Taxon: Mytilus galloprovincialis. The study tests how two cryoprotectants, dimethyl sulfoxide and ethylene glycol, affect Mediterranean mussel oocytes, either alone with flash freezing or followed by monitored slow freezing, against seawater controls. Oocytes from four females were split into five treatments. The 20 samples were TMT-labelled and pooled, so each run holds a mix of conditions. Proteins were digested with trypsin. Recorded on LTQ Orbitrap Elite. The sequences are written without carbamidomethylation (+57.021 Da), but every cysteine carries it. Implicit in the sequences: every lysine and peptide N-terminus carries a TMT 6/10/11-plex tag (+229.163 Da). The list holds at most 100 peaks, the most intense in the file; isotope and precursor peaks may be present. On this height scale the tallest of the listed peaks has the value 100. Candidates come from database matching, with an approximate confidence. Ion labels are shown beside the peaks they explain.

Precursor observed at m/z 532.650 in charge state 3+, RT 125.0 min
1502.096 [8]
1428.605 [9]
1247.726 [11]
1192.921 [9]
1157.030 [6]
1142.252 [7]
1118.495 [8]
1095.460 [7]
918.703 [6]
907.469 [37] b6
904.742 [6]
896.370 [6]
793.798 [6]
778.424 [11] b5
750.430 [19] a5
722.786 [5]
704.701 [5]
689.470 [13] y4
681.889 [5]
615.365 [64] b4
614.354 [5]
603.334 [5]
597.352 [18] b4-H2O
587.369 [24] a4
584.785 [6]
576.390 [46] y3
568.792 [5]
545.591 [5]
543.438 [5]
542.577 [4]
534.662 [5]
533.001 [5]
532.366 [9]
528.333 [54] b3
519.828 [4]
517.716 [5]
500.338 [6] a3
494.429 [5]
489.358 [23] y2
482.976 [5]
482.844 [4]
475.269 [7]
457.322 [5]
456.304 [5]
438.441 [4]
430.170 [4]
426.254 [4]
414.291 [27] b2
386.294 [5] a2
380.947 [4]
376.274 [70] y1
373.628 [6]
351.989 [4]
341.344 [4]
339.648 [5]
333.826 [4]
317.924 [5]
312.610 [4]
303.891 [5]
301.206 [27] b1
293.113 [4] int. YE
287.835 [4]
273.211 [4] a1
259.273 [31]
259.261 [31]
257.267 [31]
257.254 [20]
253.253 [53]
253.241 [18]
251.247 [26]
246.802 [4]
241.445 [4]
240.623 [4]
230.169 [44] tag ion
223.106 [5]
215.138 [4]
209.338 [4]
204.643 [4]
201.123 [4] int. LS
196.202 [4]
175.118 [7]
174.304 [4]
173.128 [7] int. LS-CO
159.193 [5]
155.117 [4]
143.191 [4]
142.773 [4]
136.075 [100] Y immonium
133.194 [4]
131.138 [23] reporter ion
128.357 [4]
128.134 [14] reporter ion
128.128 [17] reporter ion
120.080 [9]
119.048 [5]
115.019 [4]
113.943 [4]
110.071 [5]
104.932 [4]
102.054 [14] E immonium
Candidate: ALNSYELSIK - almost certain
Modified residues: only the fixed ones
Formula: C67[13C]8H124N14[15N]2O21
Matched intensity: 54%
Backbone bonds with an ion: 9 of 9